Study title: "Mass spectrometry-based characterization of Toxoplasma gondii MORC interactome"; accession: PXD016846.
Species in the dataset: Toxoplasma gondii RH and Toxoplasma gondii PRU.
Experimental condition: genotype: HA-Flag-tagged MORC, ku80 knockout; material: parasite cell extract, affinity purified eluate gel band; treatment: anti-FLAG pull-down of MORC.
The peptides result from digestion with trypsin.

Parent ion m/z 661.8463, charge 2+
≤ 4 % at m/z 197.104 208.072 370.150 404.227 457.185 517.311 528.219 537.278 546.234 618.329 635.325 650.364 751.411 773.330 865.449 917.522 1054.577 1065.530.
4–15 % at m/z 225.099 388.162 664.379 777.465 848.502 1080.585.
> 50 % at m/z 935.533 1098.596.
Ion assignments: y3 (404.227), y4 (517.311), y5 (664.379), y6 (777.465), y7 (848.502), y8 (935.533), y9 (1098.596), y10++ (618.329), b2 (225.099), b3 (388.162), b5 (546.234), y8-H2O (917.522), y9-H2O (1080.585), b3-H2O (370.150), b4-H2O (457.185), b5-H2O (528.219), a2 (197.104)
Proposed peptide: SHYSAIFITQR - firm, 99%
Modified residues: none; Error: +0.1 ppm; Share of listed intensity explained: 93%; Source protein: Corepressor complex CRC230 (BN1205_106750, A0A0F7V117); Residues: 877-887; Order taken from the database: T9-R11
Probable co-eluting peptide: EEAENTLQSFR (2+), giving y4 (537.278), y5 (650.364), y6 (751.411), y7 (865.449), y9 (1065.530)